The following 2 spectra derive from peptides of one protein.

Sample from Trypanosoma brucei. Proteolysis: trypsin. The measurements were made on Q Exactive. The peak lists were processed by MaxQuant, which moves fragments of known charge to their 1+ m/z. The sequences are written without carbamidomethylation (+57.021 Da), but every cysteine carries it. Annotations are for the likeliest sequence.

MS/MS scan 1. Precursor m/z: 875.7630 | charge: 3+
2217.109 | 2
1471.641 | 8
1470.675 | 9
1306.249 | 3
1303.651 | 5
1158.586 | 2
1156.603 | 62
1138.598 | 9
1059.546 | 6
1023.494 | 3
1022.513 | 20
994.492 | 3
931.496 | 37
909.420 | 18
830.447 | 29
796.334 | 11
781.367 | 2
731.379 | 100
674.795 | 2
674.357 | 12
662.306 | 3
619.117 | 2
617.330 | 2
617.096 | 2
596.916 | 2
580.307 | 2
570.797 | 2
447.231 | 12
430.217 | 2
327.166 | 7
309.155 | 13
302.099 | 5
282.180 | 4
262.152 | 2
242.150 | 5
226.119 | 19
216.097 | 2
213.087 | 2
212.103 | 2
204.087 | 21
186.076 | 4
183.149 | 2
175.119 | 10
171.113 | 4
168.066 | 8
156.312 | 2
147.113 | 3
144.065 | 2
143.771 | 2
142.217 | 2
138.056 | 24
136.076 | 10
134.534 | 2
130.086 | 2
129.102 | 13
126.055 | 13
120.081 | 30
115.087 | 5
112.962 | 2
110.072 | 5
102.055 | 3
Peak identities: y1 at 175.119 | y2 at 262.152 | y4 at 447.231 | y6 at 617.330 | y7 at 674.357 | y8 at 731.379 | y9 at 830.447 | y10 at 931.496 | y11 at 1059.546 | y12 at 1156.603 | b6 at 796.334 | b7 at 909.420 | b8 at 1022.513 | y12-H2O at 1138.598 | int(GI) at 171.113 | int(QS) at 216.097 | int(PQ) at 226.119 | int(QL) at 242.150 | int(PQT-H2O) at 309.155 | int(PQT) at 327.166 | E immonium at 102.055 | H immonium at 110.072 | F immonium at 120.081
Shortlist:
#1 SEWHQQLLNGEFPQTVGGGIGQSR | almost certain

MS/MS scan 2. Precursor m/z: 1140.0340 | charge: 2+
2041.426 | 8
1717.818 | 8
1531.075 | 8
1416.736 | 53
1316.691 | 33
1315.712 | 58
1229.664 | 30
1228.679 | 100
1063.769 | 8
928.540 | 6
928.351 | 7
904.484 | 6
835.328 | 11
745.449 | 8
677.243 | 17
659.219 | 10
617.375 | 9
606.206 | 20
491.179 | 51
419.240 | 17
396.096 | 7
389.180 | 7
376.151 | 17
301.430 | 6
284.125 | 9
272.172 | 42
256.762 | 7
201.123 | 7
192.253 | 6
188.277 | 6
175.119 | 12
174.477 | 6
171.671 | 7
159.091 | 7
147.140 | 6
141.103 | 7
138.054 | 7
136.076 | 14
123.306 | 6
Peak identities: y1 at 175.119 | y2 at 272.172 | y3 at 419.240 | y5 at 617.375 | y6 at 745.449 | y11 at 1228.679 | y12 at 1315.712 | y13 at 1416.736 | b3 at 284.125 | b6 at 677.243 | b6-H2O at 659.219 | a2 at 141.103 | int(PDY) at 376.151 | int(PDYD) at 491.179 | int(PDYDD) at 606.206 | Y immonium at 136.076 | W immonium at 159.091
Shortlist:
#1 APDYDDWTSPVEASQVVFPR | almost certain

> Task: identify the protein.
Asparagine synthetase a, putative (Tb07.27M11.260, Q57WT9).

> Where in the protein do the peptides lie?
APDYDDWTSPVEASQVVFPR (218-237), SEWHQQLLNGEFPQTVGGGIGQSR (298-321).

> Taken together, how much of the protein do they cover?
The sequence coverage is 44 of 351 residues, equal to 13%.